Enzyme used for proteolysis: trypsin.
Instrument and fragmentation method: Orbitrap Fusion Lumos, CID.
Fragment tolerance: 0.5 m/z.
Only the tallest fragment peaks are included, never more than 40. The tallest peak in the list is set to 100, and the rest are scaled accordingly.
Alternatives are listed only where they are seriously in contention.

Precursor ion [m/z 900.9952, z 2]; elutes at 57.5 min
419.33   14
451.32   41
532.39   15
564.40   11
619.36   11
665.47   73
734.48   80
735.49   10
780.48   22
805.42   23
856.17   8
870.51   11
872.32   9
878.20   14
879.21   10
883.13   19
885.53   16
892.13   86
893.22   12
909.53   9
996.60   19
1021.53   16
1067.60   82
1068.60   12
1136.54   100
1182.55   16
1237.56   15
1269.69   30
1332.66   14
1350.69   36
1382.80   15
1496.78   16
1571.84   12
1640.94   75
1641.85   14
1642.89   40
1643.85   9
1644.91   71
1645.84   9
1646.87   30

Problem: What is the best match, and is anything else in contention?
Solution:
1. [TMTpro]-NLSDASEDTLK[TMTpro] (prob. 99%)

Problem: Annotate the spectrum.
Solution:
m/z 451.32: y1+
m/z 564.40: y2+
m/z 665.47: y3+
m/z 780.48: y4+
m/z 909.53: y5+
m/z 996.60: y6+
m/z 1067.60: y7+
m/z 1182.55: y8+
m/z 1269.69: y9+
m/z 1382.80: y10+
m/z 419.33: b1+
m/z 532.39: b2+
m/z 619.36: b3+
m/z 734.48: b4+
m/z 805.42: b5+
m/z 1021.53: b7+
m/z 1136.54: b8+
m/z 1237.56: b9+
m/z 1350.69: b10+
m/z 1332.66: b10-H2O+
m/z 892.13: prec-H2O++
m/z 735.49: b4+ isotope
m/z 1068.60: y7+ isotope

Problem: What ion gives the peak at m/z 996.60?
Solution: m/z 996.60 represents y6+, namely the last 6 residues (SEDTLK), charge 1+.

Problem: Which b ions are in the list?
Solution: b1, b2, b3, b4, b5, b7, b8, b9 and b10.